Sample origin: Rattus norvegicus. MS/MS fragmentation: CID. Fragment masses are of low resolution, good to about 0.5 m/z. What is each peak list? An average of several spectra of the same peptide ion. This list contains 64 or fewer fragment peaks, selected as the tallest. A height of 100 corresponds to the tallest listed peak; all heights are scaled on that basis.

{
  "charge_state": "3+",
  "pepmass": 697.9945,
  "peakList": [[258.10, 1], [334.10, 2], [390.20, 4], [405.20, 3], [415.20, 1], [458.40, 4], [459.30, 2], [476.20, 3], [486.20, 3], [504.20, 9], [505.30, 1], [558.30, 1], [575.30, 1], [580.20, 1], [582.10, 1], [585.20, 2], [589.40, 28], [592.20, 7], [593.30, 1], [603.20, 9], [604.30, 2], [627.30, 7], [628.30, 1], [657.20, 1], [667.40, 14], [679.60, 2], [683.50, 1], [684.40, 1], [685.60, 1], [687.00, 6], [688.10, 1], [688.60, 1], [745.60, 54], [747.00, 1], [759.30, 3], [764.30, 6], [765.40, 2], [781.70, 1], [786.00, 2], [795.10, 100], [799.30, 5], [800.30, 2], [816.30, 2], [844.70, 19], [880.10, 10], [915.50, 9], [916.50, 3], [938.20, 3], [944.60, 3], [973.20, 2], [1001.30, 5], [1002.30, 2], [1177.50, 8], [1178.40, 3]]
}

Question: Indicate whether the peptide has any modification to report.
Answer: No modifications to list.

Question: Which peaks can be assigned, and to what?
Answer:
- 390.20: y3
- 405.20: b4
- 476.20: a5
- 486.20: b5-H2O
- 504.20: b5
- 585.20: b6-H2O
- 589.40: y12²⁺
- 592.20: y5
- 593.30: y5 13C
- 603.20: b6
- 604.30: b6 13C
- 667.40: y13²⁺
- 745.60: y15²⁺
- 759.30: b8
- 764.30: y7
- 765.40: y7 13C
- 795.10: y16²⁺
- 844.70: y17²⁺
- 880.10: y18²⁺
- 915.50: b9
- 916.50: b9 13C
- 944.60: y19²⁺
- 973.20: y20²⁺
- 1177.50: y12
- 1178.40: y12 13C

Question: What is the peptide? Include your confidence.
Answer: FGEAVVVGRPGSGDGDSDQSR - high

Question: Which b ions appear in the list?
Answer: b4, b5, b6, b8 and b9.

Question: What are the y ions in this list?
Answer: y3, y5, y7, y12, y13, y15, y16, y17, y18, y19 and y20.

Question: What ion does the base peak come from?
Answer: m/z 795.10 is y16²⁺: the last 16 residues (VVGRPGSGDGDSDQSR), charge 2+.